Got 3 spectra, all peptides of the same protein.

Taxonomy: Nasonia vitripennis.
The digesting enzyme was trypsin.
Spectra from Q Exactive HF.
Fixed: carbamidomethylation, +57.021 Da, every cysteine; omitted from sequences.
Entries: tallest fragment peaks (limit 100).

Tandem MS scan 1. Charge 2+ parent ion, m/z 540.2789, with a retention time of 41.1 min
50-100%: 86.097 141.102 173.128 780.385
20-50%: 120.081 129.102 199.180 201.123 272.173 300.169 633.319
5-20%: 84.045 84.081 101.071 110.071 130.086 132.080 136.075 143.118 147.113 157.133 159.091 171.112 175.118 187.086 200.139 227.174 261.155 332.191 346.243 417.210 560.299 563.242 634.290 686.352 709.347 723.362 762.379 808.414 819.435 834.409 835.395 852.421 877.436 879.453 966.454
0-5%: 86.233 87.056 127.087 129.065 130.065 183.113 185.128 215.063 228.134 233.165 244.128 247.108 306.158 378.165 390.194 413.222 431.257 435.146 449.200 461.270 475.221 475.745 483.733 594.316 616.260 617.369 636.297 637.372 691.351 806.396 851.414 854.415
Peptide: LWFGDDKAK - firm
Matched peaks: 86.10: L/I immonium; 780.39: y7; 201.12: y2-NH3; 129.10: y1-H2O; 300.17: b2; 272.17: a2; 120.08: F immonium; 633.32: y6; 147.11: y1; 84.08: K-NH3 immonium; 159.09: W immonium; 130.09: y1-NH3; 200.14: y2-H2O; 346.24: y3; 762.38: y7-H2O; 966.45: y8; 435.15: internal-FGDD; 461.27: y4; 483.73: y8++; 475.22: y8-NH3++; 244.13: internal-DK

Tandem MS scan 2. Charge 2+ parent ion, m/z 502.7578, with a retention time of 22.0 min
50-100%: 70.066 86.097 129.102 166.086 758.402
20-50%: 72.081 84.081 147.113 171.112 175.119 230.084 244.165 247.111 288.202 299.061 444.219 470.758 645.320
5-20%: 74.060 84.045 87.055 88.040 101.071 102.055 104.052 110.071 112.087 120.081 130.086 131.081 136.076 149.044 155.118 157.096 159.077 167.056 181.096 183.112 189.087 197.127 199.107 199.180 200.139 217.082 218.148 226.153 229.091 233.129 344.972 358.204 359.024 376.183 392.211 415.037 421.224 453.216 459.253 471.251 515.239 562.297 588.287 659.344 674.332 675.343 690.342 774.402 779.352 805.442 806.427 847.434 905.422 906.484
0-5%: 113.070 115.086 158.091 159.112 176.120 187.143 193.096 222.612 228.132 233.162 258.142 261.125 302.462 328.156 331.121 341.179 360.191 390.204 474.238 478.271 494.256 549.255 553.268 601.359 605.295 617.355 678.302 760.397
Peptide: VM(+15.99)LGETNPK - firm
Matched peaks: 129.10: y1-H2O; 758.40: y7; 86.10: L/I immonium; 70.07: P immonium; 645.32: y6; 72.08: V immonium; 247.11: b2; 470.76: parent-CH4SO++; 84.08: K-NH3 immonium; 244.17: y2; 147.11: y1; 444.22: y8-H2O++; 183.11: b2-CH4SO; 421.22: y8-CH4SO++; 459.25: y4; 130.09: y1-NH3; 453.22: y8++; 84.05: E-H2O immonium; 87.06: N immonium; 358.20: y3; 74.06: T immonium; 905.42: y8; 104.05: M immonium; 226.15: y2-H2O; 588.29: y5; 102.06: E immonium; 341.18: y3-NH3; 360.19: b3

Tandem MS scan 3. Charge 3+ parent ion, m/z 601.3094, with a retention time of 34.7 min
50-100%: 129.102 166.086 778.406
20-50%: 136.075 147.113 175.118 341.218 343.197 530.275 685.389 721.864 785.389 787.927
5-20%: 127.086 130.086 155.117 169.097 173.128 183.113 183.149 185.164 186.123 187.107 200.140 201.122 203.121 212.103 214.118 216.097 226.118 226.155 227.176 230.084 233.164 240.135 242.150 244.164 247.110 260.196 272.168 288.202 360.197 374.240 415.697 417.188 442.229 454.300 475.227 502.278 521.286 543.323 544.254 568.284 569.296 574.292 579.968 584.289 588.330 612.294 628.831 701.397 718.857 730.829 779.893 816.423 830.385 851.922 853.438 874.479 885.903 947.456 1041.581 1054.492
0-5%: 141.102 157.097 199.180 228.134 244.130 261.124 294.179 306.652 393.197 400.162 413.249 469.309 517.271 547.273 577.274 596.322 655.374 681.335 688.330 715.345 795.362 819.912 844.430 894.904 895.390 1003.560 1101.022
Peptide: VM(+15.99)LGETNPKDSAPGTIR - firm
Matched peaks: 778.41: y15++; 721.86: y14++; 175.12: y1; 247.11: b2; 816.42: y8; 568.28: y16+++; 360.20: b3; 543.32: y5; 628.83: y12++; 288.20: y2; 226.12: internal-APG; 521.29: y10++; 183.11: b2-CH4SO; 186.12: y3-H2O++; 701.40: y7; 851.92: y16++; 272.17: y5++

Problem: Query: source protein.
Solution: Nucleoside diphosphate kinase (A0A7M7GFR3).

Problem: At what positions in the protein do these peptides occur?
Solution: VMLGETNPK (170-178), VMLGETNPKDSAPGTIR (170-186), LWFGDDKAK (213-221).

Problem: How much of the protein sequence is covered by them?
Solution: The sequence coverage is 26 of 238 residues, equal to 11%.